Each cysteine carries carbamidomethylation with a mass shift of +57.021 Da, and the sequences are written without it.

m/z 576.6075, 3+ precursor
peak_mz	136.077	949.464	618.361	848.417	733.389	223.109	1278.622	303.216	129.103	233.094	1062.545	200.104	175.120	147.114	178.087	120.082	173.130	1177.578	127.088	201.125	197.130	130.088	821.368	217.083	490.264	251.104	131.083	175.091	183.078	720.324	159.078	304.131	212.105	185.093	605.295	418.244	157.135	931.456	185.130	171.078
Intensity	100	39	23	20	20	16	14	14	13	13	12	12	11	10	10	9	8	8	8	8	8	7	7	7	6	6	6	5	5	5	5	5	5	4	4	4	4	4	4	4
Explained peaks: y1 = 147.114, y2 = 303.216, y3 = 418.244, y5 = 618.361, y6 = 733.389, y7 = 848.417, y8 = 949.464, y9 = 1062.545, y10 = 1177.578, y11 = 1278.622, b2 = 251.104, y1-18 = 129.103, y1-17 = 130.088, y8-18 = 931.456, b2-18 = 233.094, b3-18 = 304.131, a2 = 223.109, SA-28 internal = 131.083, SA internal = 159.078, SL-28 internal = 173.130, AQ internal = 200.104, SL internal = 201.125, TD internal = 217.083, imm Y = 136.077
Best hit: YSAQTDITDDSLDRK [almost certain, 99%]
Calculated monoisotopic mass: 1726.8010 Da
Share of listed intensity explained: 79%
Bond coverage: 11 of 14
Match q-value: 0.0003
Protein match: Microtubule-associated protein 1A (MAP1A, P78559)
Location: 1273-1287
Stretches of unproven order: Y1-S2, A3-Q4, S11-L12

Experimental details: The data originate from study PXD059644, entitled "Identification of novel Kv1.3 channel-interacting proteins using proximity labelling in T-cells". Source species: Homo sapiens. Proximity-labelling proteomics to find proteins interacting with the Kv1.3 potassium channel in Jurkat T cells. TurboID was fused to the N or C terminus of Kv1.3, or to a C-terminal fusion lacking the PDZ-binding motif, and stably expressed. Biotinylated proteins (streptavidin pull-down) and whole-cell proteomes were compared with untransduced control cells (n=3 per group). Sample conditions: strain: Jurkat clone E6-1; material: cells; medium: RPMI-1640 with 10% FBS. The digestion used trypsin. Acquisition was done on Q Exactive. Where isotope peaks gave a fragment's charge, it was converted to its singly charged m/z.